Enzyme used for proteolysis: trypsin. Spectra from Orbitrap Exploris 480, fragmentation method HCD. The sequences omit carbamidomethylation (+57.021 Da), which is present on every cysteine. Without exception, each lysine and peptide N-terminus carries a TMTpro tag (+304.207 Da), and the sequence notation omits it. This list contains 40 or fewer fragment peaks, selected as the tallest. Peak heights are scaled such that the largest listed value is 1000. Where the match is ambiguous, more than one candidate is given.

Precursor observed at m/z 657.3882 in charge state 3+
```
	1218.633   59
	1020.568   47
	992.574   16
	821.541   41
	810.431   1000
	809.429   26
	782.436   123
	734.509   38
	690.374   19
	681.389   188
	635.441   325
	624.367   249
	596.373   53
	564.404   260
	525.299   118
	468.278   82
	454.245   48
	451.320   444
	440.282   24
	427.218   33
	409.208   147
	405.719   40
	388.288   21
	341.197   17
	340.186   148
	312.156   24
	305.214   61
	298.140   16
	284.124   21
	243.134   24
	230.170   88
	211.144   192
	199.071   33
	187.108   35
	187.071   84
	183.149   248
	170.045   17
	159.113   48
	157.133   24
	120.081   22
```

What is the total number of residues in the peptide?
13 residues.

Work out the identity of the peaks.
m/z 451.320: y1 +K
m/z 564.404: y2 +I
m/z 635.441: y3 +A
m/z 734.509: y4 +V
m/z 821.541: y5 +S
m/z 468.278: b1 +Y
m/z 525.299: b2 +G
m/z 624.367: b3 +V
m/z 681.389: b4 +G
m/z 810.431: b5 +E
m/z 1020.568: b7 +PL
m/z 1218.633: b9-H2O
m/z 440.282: a1
m/z 596.373: a3
m/z 782.436: a5
m/z 992.574: a7
m/z 159.113: SV-CO internal
m/z 183.149: PL-CO internal
m/z 187.071: GE internal
m/z 187.108: SV internal
m/z 211.144: PL internal
m/z 243.134: LE internal
m/z 284.124: GEP internal
m/z 340.186: EPL internal
m/z 427.218: PLES internal
m/z 305.214: tag ion

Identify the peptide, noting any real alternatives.
YGVGEPLESVAIK (very strong)

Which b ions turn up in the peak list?
b1, b2, b3, b4, b5 and b7.

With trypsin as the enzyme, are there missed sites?
Missed cleavages: none.